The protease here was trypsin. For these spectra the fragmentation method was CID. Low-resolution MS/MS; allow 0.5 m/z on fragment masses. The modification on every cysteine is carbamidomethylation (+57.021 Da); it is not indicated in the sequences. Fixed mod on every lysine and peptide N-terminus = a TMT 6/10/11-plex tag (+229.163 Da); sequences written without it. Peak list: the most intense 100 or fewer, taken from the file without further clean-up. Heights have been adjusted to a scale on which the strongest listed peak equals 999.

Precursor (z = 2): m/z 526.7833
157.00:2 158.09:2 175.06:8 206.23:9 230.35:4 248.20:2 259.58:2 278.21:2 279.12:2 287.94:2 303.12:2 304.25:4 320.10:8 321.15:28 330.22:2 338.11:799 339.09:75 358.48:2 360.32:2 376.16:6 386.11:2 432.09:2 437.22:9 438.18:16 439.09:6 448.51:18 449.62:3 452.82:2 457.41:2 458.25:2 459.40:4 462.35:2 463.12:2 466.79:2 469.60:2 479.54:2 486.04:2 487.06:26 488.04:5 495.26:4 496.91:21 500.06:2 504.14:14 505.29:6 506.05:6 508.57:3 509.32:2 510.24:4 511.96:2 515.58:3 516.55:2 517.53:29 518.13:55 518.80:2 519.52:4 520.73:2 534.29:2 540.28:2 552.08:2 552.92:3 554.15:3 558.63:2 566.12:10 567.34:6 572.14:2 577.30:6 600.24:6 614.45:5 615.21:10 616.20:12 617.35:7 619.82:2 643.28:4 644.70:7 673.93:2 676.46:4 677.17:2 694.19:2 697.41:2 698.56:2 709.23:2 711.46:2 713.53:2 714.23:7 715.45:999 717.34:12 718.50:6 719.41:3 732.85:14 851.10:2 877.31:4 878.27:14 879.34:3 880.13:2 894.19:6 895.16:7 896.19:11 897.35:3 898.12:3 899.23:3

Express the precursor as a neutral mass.
The neutral mass is 1051.552 Da, from (m/z − 1.00728) × 2.

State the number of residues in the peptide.
Its length is 7 residues.

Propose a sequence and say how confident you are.
GAELDYR
Chance of being right: 0.85
Next best: anything else (0.15)

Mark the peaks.
321.15,y2-17
338.11,y2
487.06,b3
488.04,b3 13C
517.53,prec-18^2
715.45,b5

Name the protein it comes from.
Tubulin-specific chaperone E (Tbce, Q8CIV8, Mus musculus), residues 377 to 383.

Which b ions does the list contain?
b3 and b5.

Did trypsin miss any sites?
There are none.